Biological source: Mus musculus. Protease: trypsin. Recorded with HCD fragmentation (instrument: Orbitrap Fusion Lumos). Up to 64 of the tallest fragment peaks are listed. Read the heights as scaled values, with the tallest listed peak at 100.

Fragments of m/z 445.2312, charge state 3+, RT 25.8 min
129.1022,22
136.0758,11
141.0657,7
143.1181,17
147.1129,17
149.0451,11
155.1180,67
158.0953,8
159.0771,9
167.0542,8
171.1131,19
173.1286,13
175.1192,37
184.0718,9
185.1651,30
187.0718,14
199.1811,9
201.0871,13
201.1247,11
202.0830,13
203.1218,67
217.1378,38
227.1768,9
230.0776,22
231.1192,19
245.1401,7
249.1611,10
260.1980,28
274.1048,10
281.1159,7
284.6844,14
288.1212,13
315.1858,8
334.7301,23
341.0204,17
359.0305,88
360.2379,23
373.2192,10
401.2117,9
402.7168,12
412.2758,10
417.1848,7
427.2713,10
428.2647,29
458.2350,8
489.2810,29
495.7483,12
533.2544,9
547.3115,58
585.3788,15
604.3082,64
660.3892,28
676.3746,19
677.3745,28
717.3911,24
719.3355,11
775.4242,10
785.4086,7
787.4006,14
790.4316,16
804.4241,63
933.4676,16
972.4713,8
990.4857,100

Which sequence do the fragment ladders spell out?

The uncharged mass of the precursor at m/z 445.2312 (3+) is 1332.672 Da.

Reading the y ions from the C-terminus, with water plus a proton (19.018) as the start:
y1 175.1192: +156.1014 = R
y2 360.2379: +185.1187 = K(+57.02)
y3 489.2810: +129.0431 = E
y4 604.3082: +115.0272 = D
y5 717.3911: +113.0829 = L/I
y6 804.4241: +87.0330 = S
y7 933.4676: +129.0435 = E
y8 990.4857: +57.0181 = G
MH+ minus the last y ion: 343.19 = a gap, left open

That gives <343.19>GESLDEK(cam)R; these steps do not settle the rest. Leu and Ile weigh the same, so both are written L.

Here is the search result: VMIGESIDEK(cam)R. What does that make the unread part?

The gap of 343.19 is VMI, calculated 343.193.
Total: 1332.671 Da calculated, 1332.672 Da from the precursor.

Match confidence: fairly high
Annotation:
y1-NH3 158.0953
y1 175.1192
a2 203.1218
b2 231.1192
y3^2 245.1401
internal GES 274.1048
y2 360.2379
y6^2 402.7168
y7-H2O^2 458.2350
y3 489.2810
y8^2 495.7483
y4 604.3082
y5 717.3911
y6-NH3 787.4006
y6 804.4241
y7 933.4676
y8-H2O 972.4713
y8 990.4857